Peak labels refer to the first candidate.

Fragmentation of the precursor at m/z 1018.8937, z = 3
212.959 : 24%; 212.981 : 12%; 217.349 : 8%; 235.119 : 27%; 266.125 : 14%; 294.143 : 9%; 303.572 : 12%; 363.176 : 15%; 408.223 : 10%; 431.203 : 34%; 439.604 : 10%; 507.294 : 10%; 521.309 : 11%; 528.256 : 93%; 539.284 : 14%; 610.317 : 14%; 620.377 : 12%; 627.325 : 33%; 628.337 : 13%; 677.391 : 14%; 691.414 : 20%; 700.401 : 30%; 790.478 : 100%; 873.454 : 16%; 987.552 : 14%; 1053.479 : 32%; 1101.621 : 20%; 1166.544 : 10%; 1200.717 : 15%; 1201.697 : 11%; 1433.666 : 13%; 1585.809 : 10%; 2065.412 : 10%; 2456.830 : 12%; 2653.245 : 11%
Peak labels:
int(PH) 235.12
int(HQ) 266.13
y2 294.14
int(PHQ) 363.18
int(PPNV) 408.22
y3 431.20
int(PPNVV) 507.29
b5 521.31
y4 528.26
int(PDVVQ) 539.28
int(PDVVQA) 610.32
b6 620.38
y5 627.33
b7 691.41
b8 790.48
y7 873.45
b11 1101.62
b12 1200.72
Proposed peptide: LPPNVVAVPDVVQAAADADILIFVVPHQF (good)
Calculated mass: 3053.6590 Da
Bonds covered: 11 of 28
Source protein: Glycerol-3-phosphate dehydrogenase [NAD(+)], cytoplasmic (GPD1, Q5EA88)
Location: 69-97
Observed mass: 3053.659 Da

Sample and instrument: Species of origin: Bos taurus. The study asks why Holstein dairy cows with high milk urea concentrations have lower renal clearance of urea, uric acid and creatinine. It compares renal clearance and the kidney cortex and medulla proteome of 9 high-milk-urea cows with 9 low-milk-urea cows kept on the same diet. Recorded for this sample: strain: German Holstein; material: kidney cortex and medulla; medium: total mixed ration, 15% crude protein. The digesting enzyme was trypsin. Run on Q Exactive HF.